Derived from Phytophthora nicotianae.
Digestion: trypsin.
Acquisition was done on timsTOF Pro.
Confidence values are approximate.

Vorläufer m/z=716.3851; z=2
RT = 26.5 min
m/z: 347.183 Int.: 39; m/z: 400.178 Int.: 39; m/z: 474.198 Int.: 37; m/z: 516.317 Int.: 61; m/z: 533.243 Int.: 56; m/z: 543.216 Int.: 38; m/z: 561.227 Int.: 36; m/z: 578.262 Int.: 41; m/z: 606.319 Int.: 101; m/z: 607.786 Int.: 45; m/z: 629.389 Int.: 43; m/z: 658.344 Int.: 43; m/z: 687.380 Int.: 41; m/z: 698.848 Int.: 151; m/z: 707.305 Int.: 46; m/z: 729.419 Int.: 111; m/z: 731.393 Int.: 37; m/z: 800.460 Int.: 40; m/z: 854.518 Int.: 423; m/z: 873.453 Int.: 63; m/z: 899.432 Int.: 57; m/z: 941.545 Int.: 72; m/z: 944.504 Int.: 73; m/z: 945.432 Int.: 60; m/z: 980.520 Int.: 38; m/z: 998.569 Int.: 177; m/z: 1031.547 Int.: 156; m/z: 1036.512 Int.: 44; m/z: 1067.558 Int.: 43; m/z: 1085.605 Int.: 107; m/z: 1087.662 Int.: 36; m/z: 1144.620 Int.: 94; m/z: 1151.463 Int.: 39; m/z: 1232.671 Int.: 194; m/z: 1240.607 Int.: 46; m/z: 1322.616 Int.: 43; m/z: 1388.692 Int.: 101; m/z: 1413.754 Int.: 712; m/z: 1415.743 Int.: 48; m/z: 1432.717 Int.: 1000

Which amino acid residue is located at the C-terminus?
Arginine, symbol R.

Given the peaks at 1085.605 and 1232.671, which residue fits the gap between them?
Subtraction gives 147.066, which matches the residue mass of phenylalanine (F) (147.068).

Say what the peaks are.
516.317  y4
854.518  y7
941.545  y8
998.569  y9
1085.605  y10
1232.671  y11
578.262  b6
474.198  b5-NH3
561.227  b6-NH3
899.432  b9-NH3

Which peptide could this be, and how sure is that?
QAFSGSPQILVER
Confidence: 99%

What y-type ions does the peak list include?
y4, y7, y8, y9, y10 and y11.

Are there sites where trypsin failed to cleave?
No.

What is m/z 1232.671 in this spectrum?
m/z 1232.671 represents y11, namely the last 11 residues (FSGSPQILVER), charge 1+.